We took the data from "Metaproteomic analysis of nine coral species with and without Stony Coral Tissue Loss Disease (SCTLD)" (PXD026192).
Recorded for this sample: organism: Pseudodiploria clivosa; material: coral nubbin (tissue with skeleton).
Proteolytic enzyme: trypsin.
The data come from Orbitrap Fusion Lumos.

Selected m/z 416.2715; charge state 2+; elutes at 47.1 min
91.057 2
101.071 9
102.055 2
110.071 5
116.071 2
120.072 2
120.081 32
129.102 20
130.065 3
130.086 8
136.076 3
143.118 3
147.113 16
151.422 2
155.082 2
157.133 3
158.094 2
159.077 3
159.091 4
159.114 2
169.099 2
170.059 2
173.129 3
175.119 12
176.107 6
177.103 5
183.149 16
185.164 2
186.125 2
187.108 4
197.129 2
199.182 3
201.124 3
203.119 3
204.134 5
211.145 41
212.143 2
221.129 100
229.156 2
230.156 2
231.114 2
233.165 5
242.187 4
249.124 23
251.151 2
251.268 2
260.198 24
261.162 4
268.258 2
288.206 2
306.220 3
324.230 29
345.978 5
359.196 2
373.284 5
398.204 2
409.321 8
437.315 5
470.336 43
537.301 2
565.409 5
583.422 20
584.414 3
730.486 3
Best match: TFLPLLK (about even, 50%); or TFLPLIK (about even, 50%)
Precursor neutral mass: 830.528 Da
Peak labels for the leading candidate: F immonium (120.081), y1-H2O (129.102), y1-NH3 (130.086), y1 (147.113), internal LP-CO (183.149), internal LP (211.145), a2 (221.129), b2-H2O (231.114), internal FL-CO (233.165), y2-H2O (242.187), b2 (249.124), y2 (260.198), internal FL (261.162), internal LPL (324.230), y3 (373.284), internal LPLL (437.315), y4 (470.336), y5 (583.422), y6 (730.486)